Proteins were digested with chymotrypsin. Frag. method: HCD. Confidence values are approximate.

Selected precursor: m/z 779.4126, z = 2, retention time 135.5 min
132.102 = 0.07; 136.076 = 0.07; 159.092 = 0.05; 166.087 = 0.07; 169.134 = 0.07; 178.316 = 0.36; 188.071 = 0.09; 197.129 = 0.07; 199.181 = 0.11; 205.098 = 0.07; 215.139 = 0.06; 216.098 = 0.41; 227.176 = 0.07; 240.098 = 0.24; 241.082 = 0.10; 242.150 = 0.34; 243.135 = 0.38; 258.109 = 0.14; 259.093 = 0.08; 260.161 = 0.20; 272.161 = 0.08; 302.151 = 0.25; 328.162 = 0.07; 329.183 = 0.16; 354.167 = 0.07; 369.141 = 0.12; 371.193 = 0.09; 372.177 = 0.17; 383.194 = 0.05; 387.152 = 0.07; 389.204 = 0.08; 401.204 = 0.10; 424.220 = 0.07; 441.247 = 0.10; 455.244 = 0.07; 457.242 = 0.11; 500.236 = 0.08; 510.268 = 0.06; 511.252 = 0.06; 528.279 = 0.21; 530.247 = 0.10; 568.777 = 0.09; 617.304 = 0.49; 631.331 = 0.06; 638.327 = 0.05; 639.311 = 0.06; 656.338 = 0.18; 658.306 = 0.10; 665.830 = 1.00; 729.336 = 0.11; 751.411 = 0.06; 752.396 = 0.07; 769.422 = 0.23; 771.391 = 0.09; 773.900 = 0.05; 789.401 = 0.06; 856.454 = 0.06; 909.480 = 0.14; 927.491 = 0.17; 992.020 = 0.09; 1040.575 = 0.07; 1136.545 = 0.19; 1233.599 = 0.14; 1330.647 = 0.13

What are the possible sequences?
SQIQAQISALEEQL 0.99

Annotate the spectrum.
132.102: y1 | 216.098: b2 | 242.150: y2-H2O | 243.135: y2-NH3 | 260.161: y2 | 272.161: int ISA | 328.162: int QAQ | 329.183: b3 | 369.141: int EEQ-H2O | 371.193: y3-H2O | 372.177: y3-NH3 | 387.152: int EEQ | 389.204: y3 | 401.204: int SALE | 441.247: int QIQA | 457.242: b4 | 500.236: y4-H2O | 510.268: b5-H2O | 511.252: b5-NH3 | 528.279: b5 | 631.331: y5 | 638.327: b6-H2O | 639.311: b6-NH3 | 656.338: b6 | 751.411: b7-H2O | 752.396: b7-NH3 | 769.422: b7 | 771.391: y7-H2O | 789.401: y7 | 856.454: b8 | 909.480: b9-H2O | 927.491: b9 | 1040.575: b10

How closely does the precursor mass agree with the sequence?
We calculate m/z 779.4096, so the error is +3.9 ppm.

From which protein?
Keratin, type I cytoskeletal 10 (KRT10, P13645), residues 405 to 418.

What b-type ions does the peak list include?
b2, b3, b4, b5, b6, b7, b8, b9 and b10.

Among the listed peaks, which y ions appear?
y1, y2, y3, y5 and y7.